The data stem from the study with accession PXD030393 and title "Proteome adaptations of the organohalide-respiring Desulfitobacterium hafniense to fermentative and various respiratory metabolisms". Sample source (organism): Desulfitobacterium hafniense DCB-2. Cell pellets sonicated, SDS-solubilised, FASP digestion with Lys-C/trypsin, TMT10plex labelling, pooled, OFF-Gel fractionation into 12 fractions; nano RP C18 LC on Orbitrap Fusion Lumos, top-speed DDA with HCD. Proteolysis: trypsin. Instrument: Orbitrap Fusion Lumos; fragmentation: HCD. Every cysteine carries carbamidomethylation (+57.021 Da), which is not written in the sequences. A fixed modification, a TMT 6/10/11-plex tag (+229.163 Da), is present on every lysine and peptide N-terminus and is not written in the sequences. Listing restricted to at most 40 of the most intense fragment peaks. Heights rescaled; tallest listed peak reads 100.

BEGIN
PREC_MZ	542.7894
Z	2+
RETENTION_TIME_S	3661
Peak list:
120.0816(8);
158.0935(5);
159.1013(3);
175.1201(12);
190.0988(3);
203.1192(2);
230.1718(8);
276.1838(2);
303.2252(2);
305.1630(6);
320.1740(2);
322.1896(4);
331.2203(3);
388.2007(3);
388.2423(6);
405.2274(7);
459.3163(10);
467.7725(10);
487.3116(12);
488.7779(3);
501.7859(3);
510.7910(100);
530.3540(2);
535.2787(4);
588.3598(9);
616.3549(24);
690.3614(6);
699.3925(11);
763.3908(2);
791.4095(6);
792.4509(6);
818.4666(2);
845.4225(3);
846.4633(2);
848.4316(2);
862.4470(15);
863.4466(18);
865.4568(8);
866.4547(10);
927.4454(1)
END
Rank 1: TGVEM[Oxidation]FR
Confidence: very strong
Monoisotopic mass: 1083.5586 Da
Matched intensity: 69%
Bonds covered: 6 of 6
Protein's organism: Desulfitobacterium hafniense
Neutral mass: 1083.564 Da
Peptide ends: one end was not made by the enzyme
Residues whose order the peaks leave open: none
Ion assignments: {"510.7910": "precursor-CH4SO(2+)", "616.3549": "b4", "487.3116": "b3", "175.1201": "y1", "699.3925": "b5-CH4SO", "459.3163": "a3", "588.3598": "a4", "230.1718": "intact tag", "120.0816": "Imm-F", "405.2274": "y3-CH4SO", "690.3614": "y6-CH4SO", "305.1630": "y2-NH3", "388.2423": "b2", "158.0935": "y1-NH3", "322.1896": "y2", "331.2203": "b1", "303.2252": "a1", "763.3908": "b5", "846.4633": "b6-CH4SO"}